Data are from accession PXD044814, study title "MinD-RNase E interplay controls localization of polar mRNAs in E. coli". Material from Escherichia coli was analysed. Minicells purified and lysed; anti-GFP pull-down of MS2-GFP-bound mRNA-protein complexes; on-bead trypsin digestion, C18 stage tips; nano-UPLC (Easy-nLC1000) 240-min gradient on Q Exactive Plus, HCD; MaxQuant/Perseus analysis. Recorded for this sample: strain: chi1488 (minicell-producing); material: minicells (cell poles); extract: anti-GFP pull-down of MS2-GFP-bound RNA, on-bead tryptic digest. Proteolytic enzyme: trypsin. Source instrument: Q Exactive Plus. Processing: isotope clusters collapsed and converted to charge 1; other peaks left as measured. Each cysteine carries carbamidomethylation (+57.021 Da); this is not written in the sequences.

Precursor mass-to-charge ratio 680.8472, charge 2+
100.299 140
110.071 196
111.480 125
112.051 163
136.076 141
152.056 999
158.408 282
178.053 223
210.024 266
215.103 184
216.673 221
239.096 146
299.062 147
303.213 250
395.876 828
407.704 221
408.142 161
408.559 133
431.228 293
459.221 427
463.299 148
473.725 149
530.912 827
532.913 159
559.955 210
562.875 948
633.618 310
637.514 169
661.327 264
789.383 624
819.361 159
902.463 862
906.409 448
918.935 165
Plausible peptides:
1. (pyro)-QAYILQNEDKR: 0.90
Calculated mass: 1359.6783 Da; Bonds covered: 4 of 10; Protein match: Aerobic glycerol-3-phosphate dehydrogenase (glpD, P13035); Position in protein: 244-254; Precursor neutral mass: 1359.680 Da; Stretches of unproven order: Q1-I4, N7-D9, K10-R11
Assigned peaks:
100.299 140 ?
110.071 196 ?
111.480 125 ?
112.051 163 ?
136.076 141 imm(Y)
152.056 999 ?
158.408 282 ?
178.053 223 ?
210.024 266 ?
215.103 184 ?
216.673 221 ?
239.096 146 ?
299.062 147 ?
303.213 250 y(2)
395.876 828 ?
407.704 221 ?
408.142 161 ?
408.559 133 ?
431.228 293 a(4)
459.221 427 b(4)
463.299 148 ?
473.725 149 ?
530.912 827 ?
532.913 159 ?
559.955 210 ?
562.875 948 ?
633.618 310 ?
637.514 169 ?
661.327 264 y(5)
789.383 624 y(6)
819.361 159 ?
902.463 862 y(7)
906.409 448 ?
918.935 165 ?